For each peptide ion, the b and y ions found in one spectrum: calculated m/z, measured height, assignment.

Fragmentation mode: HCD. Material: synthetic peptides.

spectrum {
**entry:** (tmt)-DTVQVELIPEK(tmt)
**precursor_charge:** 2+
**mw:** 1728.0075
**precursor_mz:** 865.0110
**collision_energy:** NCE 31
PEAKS
#1 345.1971 | 90 b1
#2 376.2757 | 260 y1
#3 446.2448 | 100 b2
#4 505.3183 | 30 y2
#5 545.3132 | 180 b3
#6 602.3711 | 999 y3
#7 673.3718 | 200 b4
#8 715.4551 | 130 y4
#9 772.4402 | 140 b5
#10 828.5392 | 100 y5
#11 901.4828 | 240 b6
#12 957.5818 | 150 y6
#13 1014.5669 | 310 b7
#14 1056.6503 | 70 y7
#15 1127.6510 | 450 b8
#16 1184.7089 | 70 y8
#17 1384.8250 | 30 y10
}

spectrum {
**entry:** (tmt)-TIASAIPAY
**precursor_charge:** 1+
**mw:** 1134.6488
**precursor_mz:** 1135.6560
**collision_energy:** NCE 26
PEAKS
#1 331.2179 | 10 b1
#2 350.1711 | 20 y3
#3 444.3019 | 30 b2
#4 515.3391 | 50 b3
#5 602.3711 | 60 b4
#6 673.4082 | 400 b5
#7 786.4922 | 999 b6
#8 954.5822 | 40 b8
}

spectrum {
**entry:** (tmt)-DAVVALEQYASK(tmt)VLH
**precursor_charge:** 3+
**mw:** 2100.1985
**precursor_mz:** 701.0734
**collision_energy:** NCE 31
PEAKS
#1 156.0768 | 999 y1
#2 269.1608 | 360 y2
#3 368.2292 | 210 y3
#4 406.7632 | 110 y5²⁺
#5 442.2818 | 160 y6²⁺
#6 523.8134 | 90 y7²⁺
#7 587.8427 | 140 y8²⁺
#8 614.3711 | 240 b4
#9 685.4082 | 559 b5
#10 798.4922 | 310 b6
#11 812.5192 | 270 y5
#12 867.4955 | 450 b12²⁺
#13 883.5563 | 330 y6
#14 917.0297 | 809 b13²⁺
#15 927.5349 | 350 b7
#16 973.5718 | 739 b14²⁺
#17 1046.6196 | 170 y7
#18 1055.5934 | 220 b8
}

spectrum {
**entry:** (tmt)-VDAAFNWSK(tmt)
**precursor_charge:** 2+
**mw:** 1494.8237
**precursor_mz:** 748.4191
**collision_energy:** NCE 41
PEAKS
#1 329.2386 | 340 b1
#2 376.2757 | 440 y1
#3 444.2656 | 999 b2
#4 463.3078 | 310 y2
#5 515.3027 | 480 b3
#6 586.3398 | 599 b4
#7 649.3871 | 160 y3
#8 733.4082 | 220 b5
#9 763.4300 | 140 y4
#10 847.4511 | 280 b6
#11 910.4984 | 80 y5
#12 981.5355 | 80 y6
#13 1052.5726 | 70 y7
}